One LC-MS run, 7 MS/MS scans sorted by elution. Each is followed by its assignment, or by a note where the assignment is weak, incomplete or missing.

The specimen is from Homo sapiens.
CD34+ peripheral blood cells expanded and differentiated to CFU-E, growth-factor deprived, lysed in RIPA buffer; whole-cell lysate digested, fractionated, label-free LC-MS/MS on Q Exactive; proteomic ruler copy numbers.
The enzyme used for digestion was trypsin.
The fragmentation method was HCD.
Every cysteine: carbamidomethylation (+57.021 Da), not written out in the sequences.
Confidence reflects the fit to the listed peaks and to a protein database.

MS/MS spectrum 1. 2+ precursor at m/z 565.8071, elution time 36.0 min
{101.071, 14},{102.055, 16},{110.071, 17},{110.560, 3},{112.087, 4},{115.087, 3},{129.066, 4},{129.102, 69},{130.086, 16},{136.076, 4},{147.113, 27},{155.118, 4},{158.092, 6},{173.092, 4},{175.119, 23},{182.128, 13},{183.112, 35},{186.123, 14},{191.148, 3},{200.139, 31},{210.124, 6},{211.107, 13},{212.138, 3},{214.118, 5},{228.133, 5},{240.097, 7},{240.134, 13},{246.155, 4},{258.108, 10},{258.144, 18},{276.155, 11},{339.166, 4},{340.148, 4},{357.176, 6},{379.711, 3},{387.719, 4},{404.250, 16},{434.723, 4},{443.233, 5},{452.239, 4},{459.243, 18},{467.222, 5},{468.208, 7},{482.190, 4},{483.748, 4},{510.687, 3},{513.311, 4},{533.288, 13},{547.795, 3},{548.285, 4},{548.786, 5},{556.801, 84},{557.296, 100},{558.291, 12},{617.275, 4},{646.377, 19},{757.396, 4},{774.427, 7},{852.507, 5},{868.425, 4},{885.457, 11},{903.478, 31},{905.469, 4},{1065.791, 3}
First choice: QVEQLEKEK
Conf.: 99%
Next best: none close
Modified residues: none; Measured neutral mass: 1129.600 Da
Annotation:
{101.071, 14} [a1+],{102.055, 16} [imm(E)],{110.071, 17} [unknown],{110.560, 3} [unknown],{112.087, 4} [unknown],{115.087, 3} [unknown],{129.066, 4} [unknown],{129.102, 69} [y1-H2O+],{130.086, 16} [y1-NH3+],{136.076, 4} [unknown],{147.113, 27} [y1+],{155.118, 4} [unknown],{158.092, 6} [unknown],{173.092, 4} [unknown],{175.119, 23} [unknown],{182.128, 13} [unknown],{183.112, 35} [unknown],{186.123, 14} [unknown],{191.148, 3} [unknown],{200.139, 31} [a2+],{210.124, 6} [b2-H2O+],{211.107, 13} [b2-NH3+],{212.138, 3} [unknown],{214.118, 5} [unknown],{228.133, 5} [b2+],{240.097, 7} [internal EQ-H2O],{240.134, 13} [unknown],{246.155, 4} [unknown],{258.108, 10} [internal EQ],{258.144, 18} [y2-H2O+],{276.155, 11} [y2+],{339.166, 4} [b3-H2O+],{340.148, 4} [b3-NH3+],{357.176, 6} [b3+],{379.711, 3} [unknown],{387.719, 4} [y6++],{404.250, 16} [y3+],{434.723, 4} [unknown],{443.233, 5} [y7-H2O++],{452.239, 4} [y7++],{459.243, 18} [unknown],{467.222, 5} [b4-H2O+],{468.208, 7} [b4-NH3+],{482.190, 4} [unknown],{483.748, 4} [b8-H2O++],{510.687, 3} [unknown],{513.311, 4} [unknown],{533.288, 13} [y4+],{547.795, 3} [unknown],{548.285, 4} [unknown],{548.786, 5} [unknown],{556.801, 84} [p-H2O++],{557.296, 100} [p-NH3++],{558.291, 12} [unknown],{617.275, 4} [unknown],{646.377, 19} [y5+],{757.396, 4} [y6-NH3+],{774.427, 7} [y6+],{852.507, 5} [unknown],{868.425, 4} [unknown],{885.457, 11} [y7-H2O+],{903.478, 31} [y7+],{905.469, 4} [unknown],{1065.791, 3} [unknown]

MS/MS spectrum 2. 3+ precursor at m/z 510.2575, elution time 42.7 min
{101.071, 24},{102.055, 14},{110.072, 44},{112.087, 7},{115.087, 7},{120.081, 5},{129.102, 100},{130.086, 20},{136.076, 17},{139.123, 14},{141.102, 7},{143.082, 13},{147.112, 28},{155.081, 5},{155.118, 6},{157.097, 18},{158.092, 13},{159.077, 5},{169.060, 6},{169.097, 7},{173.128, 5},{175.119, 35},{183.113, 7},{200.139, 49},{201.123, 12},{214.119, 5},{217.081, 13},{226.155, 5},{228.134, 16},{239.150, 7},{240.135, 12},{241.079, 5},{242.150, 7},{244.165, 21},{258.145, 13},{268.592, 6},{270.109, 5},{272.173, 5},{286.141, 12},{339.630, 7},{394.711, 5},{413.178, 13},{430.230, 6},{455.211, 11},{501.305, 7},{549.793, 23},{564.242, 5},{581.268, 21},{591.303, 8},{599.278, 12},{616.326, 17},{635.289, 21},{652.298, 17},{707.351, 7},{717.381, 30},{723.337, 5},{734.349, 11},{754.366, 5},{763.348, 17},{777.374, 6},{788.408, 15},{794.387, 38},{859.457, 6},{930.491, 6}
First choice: QGTGSPAAAATDEKPK
Conf.: 99%
Next best: none close
Modified residues: none; Measured neutral mass: 1527.751 Da
Annotation:
{101.071, 24} [a1+],{102.055, 14} [imm(E)],{110.072, 44} [unknown],{112.087, 7} [unknown],{115.087, 7} [unknown],{120.081, 5} [unknown],{129.102, 100} [y1-H2O+],{130.086, 20} [y1-NH3+],{136.076, 17} [unknown],{139.123, 14} [unknown],{141.102, 7} [unknown],{143.082, 13} [unknown],{147.112, 28} [y1+],{155.081, 5} [unknown],{155.118, 6} [unknown],{157.097, 18} [unknown],{158.092, 13} [a2+],{159.077, 5} [unknown],{169.060, 6} [b2-NH3+],{169.097, 7} [unknown],{173.128, 5} [unknown],{175.119, 35} [unknown],{183.113, 7} [unknown],{200.139, 49} [unknown],{201.123, 12} [unknown],{214.119, 5} [internal AAA],{217.081, 13} [unknown],{226.155, 5} [y2-H2O+],{228.134, 16} [unknown],{239.150, 7} [unknown],{240.135, 12} [internal PAA],{241.079, 5} [unknown],{242.150, 7} [y4-H2O++],{244.165, 21} [y2+],{258.145, 13} [unknown],{268.592, 6} [unknown],{270.109, 5} [b3-NH3+],{272.173, 5} [unknown],{286.141, 12} [unknown],{339.630, 7} [unknown],{394.711, 5} [y7++],{413.178, 13} [b5-H2O+],{430.230, 6} [y8++],{455.211, 11} [unknown],{501.305, 7} [y4+],{549.793, 23} [y11++],{564.242, 5} [unknown],{581.268, 21} [b7-H2O+],{591.303, 8} [unknown],{599.278, 12} [b7+],{616.326, 17} [y5+],{635.289, 21} [unknown],{652.298, 17} [b8-H2O+],{707.351, 7} [unknown],{717.381, 30} [y6+],{723.337, 5} [b9-H2O+],{734.349, 11} [unknown],{754.366, 5} [unknown],{763.348, 17} [unknown],{777.374, 6} [unknown],{788.408, 15} [y7+],{794.387, 38} [b10-H2O+],{859.457, 6} [y8+],{930.491, 6} [y9+]

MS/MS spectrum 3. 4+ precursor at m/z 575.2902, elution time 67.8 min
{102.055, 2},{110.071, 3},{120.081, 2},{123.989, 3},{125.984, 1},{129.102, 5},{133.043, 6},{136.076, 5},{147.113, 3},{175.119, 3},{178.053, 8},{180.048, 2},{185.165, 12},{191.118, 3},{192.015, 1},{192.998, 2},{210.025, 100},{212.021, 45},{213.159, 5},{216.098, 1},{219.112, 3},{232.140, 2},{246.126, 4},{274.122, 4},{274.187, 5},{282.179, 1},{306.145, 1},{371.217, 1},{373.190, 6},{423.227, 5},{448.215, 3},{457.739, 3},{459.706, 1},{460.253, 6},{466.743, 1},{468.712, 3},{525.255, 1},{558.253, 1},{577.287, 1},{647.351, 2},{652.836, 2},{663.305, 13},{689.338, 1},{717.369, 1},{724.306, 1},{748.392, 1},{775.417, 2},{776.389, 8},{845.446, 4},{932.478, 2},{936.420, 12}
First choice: TNQEHAALEAENSKGEVETLK
Conf.: 90%
Next best: none close
Modified residues: none; Measured neutral mass: 2297.132 Da
Annotation:
{102.055, 2} [imm(E)],{110.071, 3} [imm(H)],{120.081, 2} [unknown],{123.989, 3} [unknown],{125.984, 1} [unknown],{129.102, 5} [y1-H2O+],{133.043, 6} [unknown],{136.076, 5} [unknown],{147.113, 3} [y1+],{175.119, 3} [unknown],{178.053, 8} [unknown],{180.048, 2} [unknown],{185.165, 12} [unknown],{191.118, 3} [unknown],{192.015, 1} [unknown],{192.998, 2} [unknown],{210.025, 100} [unknown],{212.021, 45} [unknown],{213.159, 5} [unknown],{216.098, 1} [b2+],{219.112, 3} [unknown],{232.140, 2} [unknown],{246.126, 4} [unknown],{274.122, 4} [unknown],{274.187, 5} [unknown],{282.179, 1} [unknown],{306.145, 1} [unknown],{371.217, 1} [unknown],{373.190, 6} [unknown],{423.227, 5} [unknown],{448.215, 3} [unknown],{457.739, 3} [unknown],{459.706, 1} [unknown],{460.253, 6} [unknown],{466.743, 1} [unknown],{468.712, 3} [unknown],{525.255, 1} [unknown],{558.253, 1} [unknown],{577.287, 1} [unknown],{647.351, 2} [unknown],{652.836, 2} [y12++],{663.305, 13} [unknown],{689.338, 1} [unknown],{717.369, 1} [y13++],{724.306, 1} [unknown],{748.392, 1} [unknown],{775.417, 2} [y7+],{776.389, 8} [unknown],{845.446, 4} [unknown],{932.478, 2} [unknown],{936.420, 12} [unknown]

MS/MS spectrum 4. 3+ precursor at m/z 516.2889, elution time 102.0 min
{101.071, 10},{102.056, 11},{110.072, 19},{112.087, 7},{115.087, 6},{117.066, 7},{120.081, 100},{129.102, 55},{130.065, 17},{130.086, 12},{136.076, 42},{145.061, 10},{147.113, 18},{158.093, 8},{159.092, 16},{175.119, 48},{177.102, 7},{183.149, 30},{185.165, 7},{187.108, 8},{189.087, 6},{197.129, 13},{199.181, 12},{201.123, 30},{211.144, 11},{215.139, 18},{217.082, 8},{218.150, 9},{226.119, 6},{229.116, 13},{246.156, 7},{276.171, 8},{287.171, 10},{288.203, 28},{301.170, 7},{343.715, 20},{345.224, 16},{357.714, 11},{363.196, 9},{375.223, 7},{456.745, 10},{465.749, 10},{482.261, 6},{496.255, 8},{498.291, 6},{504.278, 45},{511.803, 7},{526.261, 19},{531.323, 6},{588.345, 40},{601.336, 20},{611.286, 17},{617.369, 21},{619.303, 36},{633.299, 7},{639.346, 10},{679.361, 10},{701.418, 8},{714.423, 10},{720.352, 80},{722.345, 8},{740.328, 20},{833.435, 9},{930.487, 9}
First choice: FKEVIPITDSELR
Conf.: 90%
Next best: none close
Modified residues: none; Measured neutral mass: 1545.845 Da
Annotation:
{101.071, 10} [unknown],{102.056, 11} [imm(E)],{110.072, 19} [unknown],{112.087, 7} [imm(R-NH3)],{115.087, 6} [unknown],{117.066, 7} [unknown],{120.081, 100} [imm(F)],{129.102, 55} [unknown],{130.065, 17} [unknown],{130.086, 12} [unknown],{136.076, 42} [unknown],{145.061, 10} [unknown],{147.113, 18} [unknown],{158.093, 8} [y1-NH3+],{159.092, 16} [unknown],{175.119, 48} [y1+],{177.102, 7} [unknown],{183.149, 30} [unknown],{185.165, 7} [unknown],{187.108, 8} [unknown],{189.087, 6} [unknown],{197.129, 13} [unknown],{199.181, 12} [unknown],{201.123, 30} [unknown],{211.144, 11} [unknown],{215.139, 18} [unknown],{217.082, 8} [unknown],{218.150, 9} [unknown],{226.119, 6} [unknown],{229.116, 13} [unknown],{246.156, 7} [unknown],{276.171, 8} [b2+],{287.171, 10} [unknown],{288.203, 28} [y2+],{301.170, 7} [unknown],{343.715, 20} [unknown],{345.224, 16} [unknown],{357.714, 11} [b6++],{363.196, 9} [unknown],{375.223, 7} [unknown],{456.745, 10} [y8-H2O++],{465.749, 10} [y8++],{482.261, 6} [unknown],{496.255, 8} [unknown],{498.291, 6} [unknown],{504.278, 45} [b4+],{511.803, 7} [unknown],{526.261, 19} [unknown],{531.323, 6} [unknown],{588.345, 40} [unknown],{601.336, 20} [unknown],{611.286, 17} [unknown],{617.369, 21} [b5+],{619.303, 36} [y5+],{633.299, 7} [unknown],{639.346, 10} [unknown],{679.361, 10} [unknown],{701.418, 8} [unknown],{714.423, 10} [b6+],{720.352, 80} [y6+],{722.345, 8} [unknown],{740.328, 20} [unknown],{833.435, 9} [y7+],{930.487, 9} [y8+]

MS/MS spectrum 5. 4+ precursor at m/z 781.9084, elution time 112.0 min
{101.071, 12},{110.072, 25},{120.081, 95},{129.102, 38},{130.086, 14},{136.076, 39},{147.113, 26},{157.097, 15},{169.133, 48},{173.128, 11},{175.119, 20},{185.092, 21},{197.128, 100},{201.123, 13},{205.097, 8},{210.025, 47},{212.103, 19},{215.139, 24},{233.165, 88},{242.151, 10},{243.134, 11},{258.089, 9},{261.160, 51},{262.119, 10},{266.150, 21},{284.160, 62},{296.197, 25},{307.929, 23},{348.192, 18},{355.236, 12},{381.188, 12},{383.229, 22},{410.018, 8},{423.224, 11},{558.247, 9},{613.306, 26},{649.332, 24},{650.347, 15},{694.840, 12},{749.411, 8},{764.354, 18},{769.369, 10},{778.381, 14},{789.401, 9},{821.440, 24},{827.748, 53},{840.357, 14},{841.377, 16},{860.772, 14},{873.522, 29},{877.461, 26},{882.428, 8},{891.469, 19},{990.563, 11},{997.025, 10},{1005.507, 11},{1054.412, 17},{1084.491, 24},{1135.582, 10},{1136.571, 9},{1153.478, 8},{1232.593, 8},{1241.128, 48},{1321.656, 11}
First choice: FLSPVVPNYDNVHPNYHKEPFLQQLK picked at isotope +1
Conf.: 90%
Next best: none close
Modified residues: none; Measured neutral mass: 3123.604 Da (M+1 peak)
Annotation:
{101.071, 12} [imm(Q)],{110.072, 25} [imm(H)],{120.081, 95} [imm(F)],{129.102, 38} [y1-H2O+],{130.086, 14} [y1-NH3+],{136.076, 39} [imm(Y)],{147.113, 26} [y1+],{157.097, 15} [unknown],{169.133, 48} [unknown],{173.128, 11} [unknown],{175.119, 20} [unknown],{185.092, 21} [unknown],{197.128, 100} [unknown],{201.123, 13} [unknown],{205.097, 8} [unknown],{210.025, 47} [unknown],{212.103, 19} [unknown],{215.139, 24} [unknown],{233.165, 88} [a2+],{242.151, 10} [unknown],{243.134, 11} [unknown],{258.089, 9} [unknown],{261.160, 51} [b2+],{262.119, 10} [unknown],{266.150, 21} [internal SPV-H2O],{284.160, 62} [internal SPV],{296.197, 25} [internal PVV],{307.929, 23} [unknown],{348.192, 18} [b3+],{355.236, 12} [unknown],{381.188, 12} [unknown],{383.229, 22} [internal SPVV],{410.018, 8} [unknown],{423.224, 11} [unknown],{558.247, 9} [unknown],{613.306, 26} [unknown],{649.332, 24} [unknown],{650.347, 15} [unknown],{694.840, 12} [unknown],{749.411, 8} [unknown],{764.354, 18} [unknown],{769.369, 10} [unknown],{778.381, 14} [unknown],{789.401, 9} [unknown],{821.440, 24} [y13++],{827.748, 53} [y20+++],{840.357, 14} [unknown],{841.377, 16} [unknown],{860.772, 14} [y21+++],{873.522, 29} [y7+],{877.461, 26} [unknown],{882.428, 8} [unknown],{891.469, 19} [unknown],{990.563, 11} [unknown],{997.025, 10} [unknown],{1005.507, 11} [unknown],{1054.412, 17} [unknown],{1084.491, 24} [unknown],{1135.582, 10} [y18++],{1136.571, 9} [unknown],{1153.478, 8} [unknown],{1232.593, 8} [unknown],{1241.128, 48} [y20++],{1321.656, 11} [unknown]

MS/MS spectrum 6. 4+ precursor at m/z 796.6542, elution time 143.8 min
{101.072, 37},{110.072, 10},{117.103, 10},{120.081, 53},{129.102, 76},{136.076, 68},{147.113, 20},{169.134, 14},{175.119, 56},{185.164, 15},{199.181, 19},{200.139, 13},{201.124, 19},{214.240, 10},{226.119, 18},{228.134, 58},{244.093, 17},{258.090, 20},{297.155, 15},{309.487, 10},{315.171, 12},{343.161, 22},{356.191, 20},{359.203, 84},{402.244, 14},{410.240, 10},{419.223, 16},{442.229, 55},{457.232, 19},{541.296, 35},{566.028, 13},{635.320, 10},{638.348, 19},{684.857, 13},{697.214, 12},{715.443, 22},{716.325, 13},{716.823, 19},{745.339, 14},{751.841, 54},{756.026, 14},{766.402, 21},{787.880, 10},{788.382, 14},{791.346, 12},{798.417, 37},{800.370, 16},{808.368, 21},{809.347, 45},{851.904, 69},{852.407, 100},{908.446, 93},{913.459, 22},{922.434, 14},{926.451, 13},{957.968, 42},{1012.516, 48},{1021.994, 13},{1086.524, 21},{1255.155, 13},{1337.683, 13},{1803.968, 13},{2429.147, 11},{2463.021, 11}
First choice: KPSETQELVQ(+0.98)QVLSLATQDSDNPDLRDR
Conf.: 65%
Next best: KPSETQELVQQVLSLATQDSDNPDLRDR picked at isotope +1 [15%]; KPSETQELVQQ(+0.98)VLSLATQDSDNPDLRDR [10%]
Measured neutral mass: 3182.588 Da
Annotation for the first candidate:
{101.072, 37} [imm(Q)],{110.072, 10} [unknown],{117.103, 10} [unknown],{120.081, 53} [unknown],{129.102, 76} [unknown],{136.076, 68} [unknown],{147.113, 20} [unknown],{169.134, 14} [unknown],{175.119, 56} [y1+],{185.164, 15} [unknown],{199.181, 19} [unknown],{200.139, 13} [unknown],{201.124, 19} [unknown],{214.240, 10} [unknown],{226.119, 18} [unknown],{228.134, 58} [unknown],{244.093, 17} [unknown],{258.090, 20} [unknown],{297.155, 15} [unknown],{309.487, 10} [unknown],{315.171, 12} [unknown],{343.161, 22} [unknown],{356.191, 20} [unknown],{359.203, 84} [unknown],{402.244, 14} [unknown],{410.240, 10} [unknown],{419.223, 16} [unknown],{442.229, 55} [b4+],{457.232, 19} [b8++],{541.296, 35} [unknown],{566.028, 13} [unknown],{635.320, 10} [b11++],{638.348, 19} [unknown],{684.857, 13} [b12++],{697.214, 12} [unknown],{715.443, 22} [unknown],{716.325, 13} [y12++],{716.823, 19} [y12++ isotope],{745.339, 14} [unknown],{751.841, 54} [y13++],{756.026, 14} [unknown],{766.402, 21} [unknown],{787.880, 10} [unknown],{788.382, 14} [unknown],{791.346, 12} [unknown],{798.417, 37} [unknown],{800.370, 16} [b7+],{808.368, 21} [unknown],{809.347, 45} [unknown],{851.904, 69} [y15++],{852.407, 100} [y15++ isotope],{908.446, 93} [y16++],{913.459, 22} [b8+],{922.434, 14} [unknown],{926.451, 13} [unknown],{957.968, 42} [y17++],{1012.516, 48} [b9+],{1021.994, 13} [y18++],{1086.524, 21} [y19++],{1255.155, 13} [unknown],{1337.683, 13} [unknown],{1803.968, 13} [unknown],{2429.147, 11} [unknown],{2463.021, 11} [unknown]

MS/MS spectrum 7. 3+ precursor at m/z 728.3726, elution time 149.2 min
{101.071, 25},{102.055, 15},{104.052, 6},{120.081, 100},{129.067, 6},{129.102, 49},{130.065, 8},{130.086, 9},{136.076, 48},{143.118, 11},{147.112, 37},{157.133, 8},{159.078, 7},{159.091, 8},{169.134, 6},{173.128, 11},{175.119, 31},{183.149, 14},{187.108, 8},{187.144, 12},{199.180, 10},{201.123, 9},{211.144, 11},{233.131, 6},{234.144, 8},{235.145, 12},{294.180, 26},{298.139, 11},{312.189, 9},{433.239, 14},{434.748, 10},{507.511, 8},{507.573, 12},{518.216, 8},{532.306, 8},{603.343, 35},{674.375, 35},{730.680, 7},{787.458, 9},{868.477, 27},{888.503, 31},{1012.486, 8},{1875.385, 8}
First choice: VSQ(+0.98)MAQYFEPLTLAAVGAASK
Conf.: 80%
Next best: VSQMAQ(+0.98)YFEPLTLAAVGAASK [10%]
Measured neutral mass: 2182.096 Da
Annotation for the first candidate:
{101.071, 25} [imm(Q)],{102.055, 15} [imm(E)],{104.052, 6} [imm(M)],{120.081, 100} [imm(F)],{129.067, 6} [internal GA],{129.102, 49} [y1-H2O+],{130.065, 8} [unknown],{130.086, 9} [y1-NH3+],{136.076, 48} [imm(Y)],{143.118, 11} [unknown],{147.112, 37} [y1+],{157.133, 8} [unknown],{159.078, 7} [internal AS],{159.091, 8} [unknown],{169.134, 6} [unknown],{173.128, 11} [unknown],{175.119, 31} [unknown],{183.149, 14} [internal PL-CO],{187.108, 8} [b2+],{187.144, 12} [unknown],{199.180, 10} [unknown],{201.123, 9} [unknown],{211.144, 11} [internal PL],{233.131, 6} [unknown],{234.144, 8} [y2+],{235.145, 12} [unknown],{294.180, 26} [internal PLT-H2O],{298.139, 11} [b3-H2O+],{312.189, 9} [internal PLT],{433.239, 14} [y5+],{434.748, 10} [unknown],{507.511, 8} [unknown],{507.573, 12} [unknown],{518.216, 8} [unknown],{532.306, 8} [y6+],{603.343, 35} [y7+],{674.375, 35} [y8+],{730.680, 7} [unknown],{787.458, 9} [y9+],{868.477, 27} [unknown],{888.503, 31} [y10+],{1012.486, 8} [unknown],{1875.385, 8} [unknown]